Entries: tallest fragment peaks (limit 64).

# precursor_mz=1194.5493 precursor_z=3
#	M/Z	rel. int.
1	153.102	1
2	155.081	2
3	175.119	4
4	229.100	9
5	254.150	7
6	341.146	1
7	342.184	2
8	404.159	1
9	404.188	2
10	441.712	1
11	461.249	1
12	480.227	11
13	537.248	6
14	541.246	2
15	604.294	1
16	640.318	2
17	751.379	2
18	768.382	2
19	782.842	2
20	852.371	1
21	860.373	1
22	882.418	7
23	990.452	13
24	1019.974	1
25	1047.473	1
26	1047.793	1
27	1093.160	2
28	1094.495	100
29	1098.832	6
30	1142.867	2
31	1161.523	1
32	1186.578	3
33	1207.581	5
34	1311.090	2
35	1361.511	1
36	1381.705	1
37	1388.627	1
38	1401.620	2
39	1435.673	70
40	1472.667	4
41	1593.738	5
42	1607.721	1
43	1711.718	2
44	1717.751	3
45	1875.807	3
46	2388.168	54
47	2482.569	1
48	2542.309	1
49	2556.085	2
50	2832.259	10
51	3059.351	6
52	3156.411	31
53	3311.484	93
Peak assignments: y1 +R = 175.119; y3 +ND = 404.188; y4 +H = 541.246; y5 +V = 640.318; y7 +GA = 768.382; y8 +N = 882.418; y8++ = 441.712; y10 +PD = 1094.495; y11 +I = 1207.581; y11++ = 604.294; y13 +PM = 1435.673; y15 +GT = 1593.738; y31 = 3059.351; y32 +P = 3156.411; b8 = 751.379; y30-H2O++ = 1472.667; b3-H2O = 254.150; int PG = 155.081; int PM = 229.100; int GPEG = 341.146; int PMI = 342.184; int NMGT = 404.159; int PGPPM = 480.227; int PGPPMG = 537.248
Sequences that fit:
1) GTIPGPPMGPGPAMGPEGAANMGTPMIPDNGAVHNDR (90%)
Formula: C150H237N45O49S4
Mass error: -1.6 ppm
Explained intensity: 57%
Bonds covered: 13 of 36
Protein: Paraspeckle component 1 (Pspc1, Q8R326)
Neutral mass: 3580.626 Da
Order taken from the database: G1-G5, P7-M8, G9-M22, G23-T24, P25-M26, P28-D29, G31-A32, N35-D36

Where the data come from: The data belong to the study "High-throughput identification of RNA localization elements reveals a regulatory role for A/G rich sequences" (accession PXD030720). The sample analysed here came from Mus musculus. Experimental condition: material: RNA pull-down eluate from differentiated neuronal cell lysate; extract: desthiobiotinylated RNA affinity purification. Proteins were cut into peptides with trypsin. The instrument in this experiment was Q Exactive HF. Multiply charged fragments may be listed at their singly charged m/z, since the data were charge-deconvoluted.